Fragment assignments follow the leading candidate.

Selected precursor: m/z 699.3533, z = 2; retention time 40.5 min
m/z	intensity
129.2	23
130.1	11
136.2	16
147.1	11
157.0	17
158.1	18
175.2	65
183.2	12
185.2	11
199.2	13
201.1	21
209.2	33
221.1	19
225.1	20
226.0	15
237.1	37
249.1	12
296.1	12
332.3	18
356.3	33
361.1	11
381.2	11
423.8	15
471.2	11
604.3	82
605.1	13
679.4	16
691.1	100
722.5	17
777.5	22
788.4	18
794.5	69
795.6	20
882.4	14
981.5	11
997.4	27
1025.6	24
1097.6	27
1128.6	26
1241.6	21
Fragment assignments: 129.2: a1 | 136.2: imm(Y) | 158.1: y1-NH3 | 175.2: y1 | 356.3: y3-NH3 | 604.3: y5 | 679.4: b5 | 777.5: b6-NH3 | 794.5: b6 | 795.6: b6 iso1 | 882.4: y7 | 981.5: y8 | 1025.6: b8 | 1128.6: y9 | 1241.6: y10
Possible identities:
#1 RLFVYDC(+57.02)APTR, high, 99%
Modified residues: carbamidomethylation on C7
Elemental formula: C62H96N18O17S
Precursor mass error: -0.1 ppm
Share of listed intensity explained: 47%
Bonds covered: 8 of 10
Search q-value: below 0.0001
Organism: Mycolicibacterium smegmatis

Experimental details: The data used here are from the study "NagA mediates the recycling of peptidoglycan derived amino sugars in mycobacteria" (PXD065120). The biological material was derived from Mycolicibacterium smegmatis. Cells grown in 7H9 to OD600 0.8, lysed by lysozyme, bead-beating and sonication; proteins run briefly on SDS-PAGE, in-gel trypsin digestion; nanoLC on Orbitrap Fusion, HCD, label-free. Recorded for this sample: material: whole cells; medium: Middlebrook 7H9; time: mid-exponential phase (OD600 0.8); genotype: nagA deletion mutant. The enzyme used for digestion was trypsin. Recorded on Orbitrap Fusion. Expect fragment mass errors of up to 0.5 m/z.